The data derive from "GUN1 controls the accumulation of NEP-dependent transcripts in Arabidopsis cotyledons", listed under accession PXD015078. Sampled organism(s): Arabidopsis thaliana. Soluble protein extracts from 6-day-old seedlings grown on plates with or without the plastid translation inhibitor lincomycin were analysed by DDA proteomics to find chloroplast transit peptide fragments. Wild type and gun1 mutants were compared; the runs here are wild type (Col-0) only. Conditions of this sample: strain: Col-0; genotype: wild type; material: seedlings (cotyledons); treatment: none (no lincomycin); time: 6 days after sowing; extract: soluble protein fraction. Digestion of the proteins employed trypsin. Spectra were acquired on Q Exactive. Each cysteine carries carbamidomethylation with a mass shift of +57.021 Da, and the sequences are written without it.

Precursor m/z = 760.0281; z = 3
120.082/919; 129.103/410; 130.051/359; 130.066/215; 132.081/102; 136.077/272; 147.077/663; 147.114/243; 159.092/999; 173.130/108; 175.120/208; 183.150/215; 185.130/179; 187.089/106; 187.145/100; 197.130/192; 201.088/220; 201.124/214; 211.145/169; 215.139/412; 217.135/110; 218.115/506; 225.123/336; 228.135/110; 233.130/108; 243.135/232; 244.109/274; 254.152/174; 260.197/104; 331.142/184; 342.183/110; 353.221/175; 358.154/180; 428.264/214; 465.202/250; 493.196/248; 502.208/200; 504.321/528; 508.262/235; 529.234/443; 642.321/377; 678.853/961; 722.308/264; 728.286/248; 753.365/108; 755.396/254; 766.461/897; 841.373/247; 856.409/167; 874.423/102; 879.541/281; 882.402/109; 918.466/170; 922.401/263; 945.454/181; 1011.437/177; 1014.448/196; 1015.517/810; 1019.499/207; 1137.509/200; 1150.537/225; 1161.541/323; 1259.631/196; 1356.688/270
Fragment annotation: 175.120 (y1+ +R); 529.234 (y4+ +GCH); 642.321 (y5+ +I); 755.396 (y6+ +L); 918.466 (y7+ +Y); 1015.517 (y8+ +P); 508.262 (y8++); 1259.631 (y10+ +PF); 1356.688 (y11+ +P); 678.853 (y11++); 201.124 (b2+ +LS); 722.308 (b7+); 173.130 (a2+); 331.142 (int IGC); 342.183 (int PPF); 120.082 (imm(F)); 136.077 (imm(Y))
Interpretation: LSGDFSDAEPPFPYLIGCHR
Confidence: confident
Formula: C103H148N26O31S
Share of listed intensity explained: 33%
Bonds covered: 10 of 19
Residues whose order the peaks leave open: L1-S2, G3-D7, A8-E9, P11-F12, G17-H19